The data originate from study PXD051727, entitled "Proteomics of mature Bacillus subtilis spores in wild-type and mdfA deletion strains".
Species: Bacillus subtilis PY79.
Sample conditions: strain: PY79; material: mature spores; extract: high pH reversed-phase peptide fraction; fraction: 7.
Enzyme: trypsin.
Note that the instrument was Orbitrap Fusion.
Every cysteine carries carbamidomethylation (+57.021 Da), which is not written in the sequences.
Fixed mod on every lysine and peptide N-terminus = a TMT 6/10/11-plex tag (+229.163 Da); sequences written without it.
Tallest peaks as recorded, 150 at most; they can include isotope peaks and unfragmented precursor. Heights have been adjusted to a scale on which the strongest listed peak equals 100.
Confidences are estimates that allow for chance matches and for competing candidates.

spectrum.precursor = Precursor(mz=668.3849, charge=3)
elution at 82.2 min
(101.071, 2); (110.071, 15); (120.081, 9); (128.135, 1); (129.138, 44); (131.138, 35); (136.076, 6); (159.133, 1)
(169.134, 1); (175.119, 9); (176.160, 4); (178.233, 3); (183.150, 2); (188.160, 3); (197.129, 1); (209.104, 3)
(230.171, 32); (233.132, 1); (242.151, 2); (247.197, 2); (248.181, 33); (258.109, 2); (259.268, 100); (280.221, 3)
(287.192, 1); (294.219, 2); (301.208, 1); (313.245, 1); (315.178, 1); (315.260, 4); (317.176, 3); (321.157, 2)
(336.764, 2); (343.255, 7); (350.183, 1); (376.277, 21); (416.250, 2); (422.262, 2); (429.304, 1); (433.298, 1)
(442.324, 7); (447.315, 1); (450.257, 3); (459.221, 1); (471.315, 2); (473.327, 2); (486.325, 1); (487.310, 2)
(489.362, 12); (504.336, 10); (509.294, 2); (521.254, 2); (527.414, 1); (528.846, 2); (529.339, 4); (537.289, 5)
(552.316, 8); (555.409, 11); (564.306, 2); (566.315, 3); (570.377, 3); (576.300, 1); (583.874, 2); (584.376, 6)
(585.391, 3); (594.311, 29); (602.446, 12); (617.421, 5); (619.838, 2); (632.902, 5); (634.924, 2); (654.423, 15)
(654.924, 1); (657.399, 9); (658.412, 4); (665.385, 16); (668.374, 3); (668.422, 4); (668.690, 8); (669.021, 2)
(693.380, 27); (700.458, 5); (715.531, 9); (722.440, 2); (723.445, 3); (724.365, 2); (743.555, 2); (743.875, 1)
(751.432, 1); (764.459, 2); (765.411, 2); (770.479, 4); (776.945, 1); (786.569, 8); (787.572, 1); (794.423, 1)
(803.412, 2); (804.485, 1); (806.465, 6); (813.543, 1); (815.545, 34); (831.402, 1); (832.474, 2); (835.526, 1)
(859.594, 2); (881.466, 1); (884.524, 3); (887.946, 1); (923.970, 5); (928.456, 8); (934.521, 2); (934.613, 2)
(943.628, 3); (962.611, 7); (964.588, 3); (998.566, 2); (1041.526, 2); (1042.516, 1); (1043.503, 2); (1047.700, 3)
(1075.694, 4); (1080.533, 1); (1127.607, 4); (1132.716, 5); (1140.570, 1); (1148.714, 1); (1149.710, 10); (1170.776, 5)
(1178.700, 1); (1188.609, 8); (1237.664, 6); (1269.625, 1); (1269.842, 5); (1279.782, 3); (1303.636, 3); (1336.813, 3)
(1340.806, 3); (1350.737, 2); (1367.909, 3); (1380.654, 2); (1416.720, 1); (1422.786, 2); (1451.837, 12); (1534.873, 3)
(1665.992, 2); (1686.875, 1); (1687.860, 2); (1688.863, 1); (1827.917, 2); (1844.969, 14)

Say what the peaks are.
y1 +R = 175.119, y4 +TIY = 552.316, y6 +GD = 724.365, y8 +GF = 928.456, y10 +FI = 1188.609, y11 +D = 1303.636, y12 +I = 1416.720, b1^2+ +K = 294.219, b3 +ID = 815.545, b4 +F = 962.611, b5 +I = 1075.694, b6 +G = 1132.716, b7 +F = 1279.782, b8 +G = 1336.813, b9 +D = 1451.837, b10^2+ +T = 776.945, y2-NH3 = 321.157, b10-H2O = 1534.873, a4 = 934.613, a5 = 1047.700, immonium F = 120.081, immonium Y = 136.076, whole tag = 230.171, reporter = 128.135, reporter = 129.138, reporter = 131.138

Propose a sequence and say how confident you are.
1. KIDFIGFGDTIYR | 99%

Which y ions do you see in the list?
y1, y4, y6, y8, y10, y11 and y12.

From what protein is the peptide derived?
Spore germination protein KC (gerKC, P49941), residues 347 to 359.